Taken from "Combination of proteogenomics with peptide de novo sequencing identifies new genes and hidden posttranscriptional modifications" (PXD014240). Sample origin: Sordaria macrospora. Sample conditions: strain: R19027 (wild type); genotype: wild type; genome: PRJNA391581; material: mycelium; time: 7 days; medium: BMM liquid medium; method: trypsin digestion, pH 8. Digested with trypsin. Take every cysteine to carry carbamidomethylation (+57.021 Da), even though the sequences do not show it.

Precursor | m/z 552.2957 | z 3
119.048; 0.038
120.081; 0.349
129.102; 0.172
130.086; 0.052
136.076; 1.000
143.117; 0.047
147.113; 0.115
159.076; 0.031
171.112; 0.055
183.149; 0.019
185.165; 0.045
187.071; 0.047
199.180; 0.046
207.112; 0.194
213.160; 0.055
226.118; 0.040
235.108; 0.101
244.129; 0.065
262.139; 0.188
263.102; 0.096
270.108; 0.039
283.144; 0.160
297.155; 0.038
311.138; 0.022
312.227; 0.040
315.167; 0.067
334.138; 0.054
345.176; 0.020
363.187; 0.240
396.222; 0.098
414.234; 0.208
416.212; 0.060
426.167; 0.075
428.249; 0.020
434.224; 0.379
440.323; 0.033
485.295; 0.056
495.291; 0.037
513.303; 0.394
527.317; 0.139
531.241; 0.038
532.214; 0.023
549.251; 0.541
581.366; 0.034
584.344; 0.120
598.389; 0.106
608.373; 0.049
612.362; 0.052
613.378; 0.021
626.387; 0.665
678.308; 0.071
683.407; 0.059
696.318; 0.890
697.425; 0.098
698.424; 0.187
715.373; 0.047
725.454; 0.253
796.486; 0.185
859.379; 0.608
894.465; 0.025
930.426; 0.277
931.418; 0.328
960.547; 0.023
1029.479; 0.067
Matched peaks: imm(F) = 120.08, y1-H2O = 129.10, y1-NH3 = 130.09, imm(Y) = 136.08, int(VA-CO) = 143.12, y1 = 147.11, a2 = 159.08, int(VA) = 171.11, int(VI-CO) = 185.17, b2 = 187.07, int(AY-CO) = 207.11, int(VI) = 213.16, int(AY) = 235.11, y2-H2O = 244.13, y2 = 262.14, int(FD) = 263.10, int(YF-CO) = 283.14, b3-H2O = 297.16, int(YF) = 311.14, int(VVI) = 312.23, b3 = 315.17, int(FDA) = 334.14, y3-H2O = 345.18, y3 = 363.19, b4-H2O = 396.22, b4 = 414.23, y4-H2O = 416.21, int(YFD) = 426.17, y4 = 434.22, int(KVVI) = 440.32, b5-H2O = 495.29, b5 = 513.30, y5-H2O = 531.24, y5 = 549.25, a6 = 598.39, b6-H2O = 608.37, b6 = 626.39, y6-H2O = 678.31, y6 = 696.32, b7 = 725.45, b8 = 796.49, y7 = 859.38, y8 = 930.43, y9 = 1029.48
Best match: ADKVVIVAYFDATDK (99%)
Formula: C76H119N17O24
Theoretical neutral mass: 1653.8614 Da
Explained intensity: 85%
Bond coverage: 13 of 14
From protein: Protein disulfide-isomerase (SMACR_00384, A0A8S8ZR77)
Position in protein: 144-158
Neutral mass: 1653.865 Da
Order not shown by the fragments: A1-D2